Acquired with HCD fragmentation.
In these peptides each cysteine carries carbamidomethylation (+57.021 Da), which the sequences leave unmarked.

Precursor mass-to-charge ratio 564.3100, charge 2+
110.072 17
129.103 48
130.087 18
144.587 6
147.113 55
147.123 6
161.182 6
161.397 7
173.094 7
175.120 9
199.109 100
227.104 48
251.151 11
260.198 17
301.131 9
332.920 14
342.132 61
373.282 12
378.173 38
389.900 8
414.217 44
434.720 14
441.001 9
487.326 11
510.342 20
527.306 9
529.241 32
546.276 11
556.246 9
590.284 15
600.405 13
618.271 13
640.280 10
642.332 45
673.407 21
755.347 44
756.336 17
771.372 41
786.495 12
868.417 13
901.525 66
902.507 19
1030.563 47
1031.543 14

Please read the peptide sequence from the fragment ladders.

For the precursor at m/z 564.3100 in charge state 2+, the neutral mass is 1126.605 Da.

y series, reading in from the C-terminus, initial value water plus a proton (19.018):
y1 147.113: +128.095 = K
y2 260.198: +113.085 = L/I
y3 373.282: +113.084 = L/I
y4 510.342: +137.060 = H
y5 673.407: +163.065 = Y
y6 786.495: +113.088 = L/I
y7 901.525: +115.030 = D
y8 1030.563: +129.038 = E
MH+ - last y ion: 97.05 = P

Starting from a proton (1.007), the b series reads from the N-terminus:
b2 227.104: +226.097 = a gap, perhaps E + P
b3 342.132: +115.028 = D
b5 618.271: +276.139 = a gap, perhaps L/I + Y
b6 755.347: +137.076 = H
b7 868.417: +113.070 = L/I
Delta mass, final b ion to full peptide (MH+ minus water): 241.19 = a gap, perhaps K + L/I

PEDLYHLIK, calculated mass 1126.602 Da, is the peptide that was matched. Telling L from I takes more than these masses.

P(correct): 0.99
Peak annotations:
y1 +K: 147.11
y2 +I: 260.20
y3 +L: 373.28
y4 +H: 510.34
y5 +Y: 673.41
y6 +L: 786.50
y7 +D: 901.53
y8 +E: 1030.56
b2 +PE: 227.10
b3 +D: 342.13
b5 +LY: 618.27
b6 +H: 755.35
b6²⁺: 378.17
b7 +L: 868.42
b7²⁺: 434.72
y1-H2O: 129.10
y1-NH3: 130.09
a2: 199.11
a5: 590.28
int. HL: 251.15
int. YH: 301.13
int. LYH: 414.22
int. DLYH: 529.24
immonium H: 110.07